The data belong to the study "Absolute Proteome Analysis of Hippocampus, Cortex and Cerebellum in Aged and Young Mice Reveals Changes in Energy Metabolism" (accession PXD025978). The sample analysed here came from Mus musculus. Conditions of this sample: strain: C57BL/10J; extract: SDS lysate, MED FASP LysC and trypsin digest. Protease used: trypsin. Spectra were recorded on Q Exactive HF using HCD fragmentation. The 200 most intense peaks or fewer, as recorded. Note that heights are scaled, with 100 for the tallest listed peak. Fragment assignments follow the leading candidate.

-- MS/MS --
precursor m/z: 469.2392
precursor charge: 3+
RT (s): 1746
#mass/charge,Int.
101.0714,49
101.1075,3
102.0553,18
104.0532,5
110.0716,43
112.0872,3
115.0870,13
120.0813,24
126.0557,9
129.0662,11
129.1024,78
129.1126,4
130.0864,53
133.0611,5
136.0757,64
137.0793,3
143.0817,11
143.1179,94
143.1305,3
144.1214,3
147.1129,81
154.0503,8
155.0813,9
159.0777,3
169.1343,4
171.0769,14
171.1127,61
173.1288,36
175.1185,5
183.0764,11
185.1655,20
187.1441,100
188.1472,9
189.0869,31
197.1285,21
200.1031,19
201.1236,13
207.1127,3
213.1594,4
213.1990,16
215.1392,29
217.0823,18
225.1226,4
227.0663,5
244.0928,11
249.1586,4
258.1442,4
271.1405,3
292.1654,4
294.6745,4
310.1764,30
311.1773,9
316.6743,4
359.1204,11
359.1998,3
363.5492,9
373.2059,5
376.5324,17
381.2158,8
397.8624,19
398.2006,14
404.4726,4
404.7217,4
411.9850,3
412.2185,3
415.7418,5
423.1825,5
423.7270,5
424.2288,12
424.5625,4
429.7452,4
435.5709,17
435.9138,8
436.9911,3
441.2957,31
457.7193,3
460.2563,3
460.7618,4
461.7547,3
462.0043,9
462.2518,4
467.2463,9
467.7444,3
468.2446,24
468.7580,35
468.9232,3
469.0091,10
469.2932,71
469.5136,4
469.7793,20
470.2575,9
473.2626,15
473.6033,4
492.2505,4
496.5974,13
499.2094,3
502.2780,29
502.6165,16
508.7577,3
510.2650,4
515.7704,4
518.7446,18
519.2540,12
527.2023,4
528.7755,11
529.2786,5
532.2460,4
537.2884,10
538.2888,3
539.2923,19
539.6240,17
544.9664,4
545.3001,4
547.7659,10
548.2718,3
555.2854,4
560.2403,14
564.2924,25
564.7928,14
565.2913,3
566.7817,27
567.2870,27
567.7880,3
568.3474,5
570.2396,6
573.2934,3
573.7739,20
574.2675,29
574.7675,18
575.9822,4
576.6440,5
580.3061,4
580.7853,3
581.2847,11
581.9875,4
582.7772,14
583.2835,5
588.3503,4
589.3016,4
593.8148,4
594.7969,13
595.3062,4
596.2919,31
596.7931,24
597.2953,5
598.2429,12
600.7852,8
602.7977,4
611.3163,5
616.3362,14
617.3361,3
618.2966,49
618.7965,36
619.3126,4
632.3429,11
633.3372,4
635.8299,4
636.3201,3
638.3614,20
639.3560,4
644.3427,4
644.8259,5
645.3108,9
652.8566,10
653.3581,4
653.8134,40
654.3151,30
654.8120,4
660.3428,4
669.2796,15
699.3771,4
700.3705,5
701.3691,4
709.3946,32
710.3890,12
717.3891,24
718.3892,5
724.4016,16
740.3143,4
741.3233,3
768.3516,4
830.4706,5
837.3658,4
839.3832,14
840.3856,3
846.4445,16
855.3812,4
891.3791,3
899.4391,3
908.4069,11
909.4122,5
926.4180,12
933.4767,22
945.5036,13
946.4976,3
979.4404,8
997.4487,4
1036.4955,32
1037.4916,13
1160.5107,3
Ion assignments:
- 147.1129: y1
- 310.1764: y2
- 381.2158: y3
- 638.3614: y6
- 709.3946: y7
- 846.4445: y8
- 423.7270: y8^2
- 933.4767: y9
- 467.2463: y9^2
- 1036.4955: y10
- 518.7446: y10^2
- 582.7772: y11^2
- 618.2966: y12^2
- 653.8134: y13^2
- 171.1127: b2
- 560.2403: b6
- 768.3516: b8
- 839.3832: b9
- 129.1024: y1-H2O
- 130.0864: y1-NH3
- 292.1654: y2-H2O
- 573.7739: y11-H2O^2
- 574.2675: y11-NH3^2
- 645.3108: y13-NH3^2
- 143.1179: a2
- 258.1442: AVS internal
- 271.1405: AAQ internal
- 101.0714: imm Q
- 101.1075: imm K
- 110.0716: imm H
- 136.0757: imm Y
- 137.0793: imm Y iso1
- 144.1214: a2 iso1
- 311.1773: y2 iso1
- 467.7444: y9^2 iso1
- 574.7675: y11-NH3^2 iso1
- 583.2835: y11^2 iso1
- 618.7965: y12^2 iso1
- 654.3151: y13^2 iso1
- 654.8120: y13^2 iso2
- 840.3856: b9 iso1
- 1037.4916: y10 iso1
Peptide: VAAQCSHAAVSAYK
Posterior probability: 90%
PTMs: none
Monoisotopic mass: 1404.6820 Da
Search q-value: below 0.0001
Protein: Peptidyl-tRNA hydrolase 2, mitochondrial (Ptrh2, Q8R2Y8)
Precursor neutral mass: 1404.696 Da
Order not fixed by the main ion series: V10-S11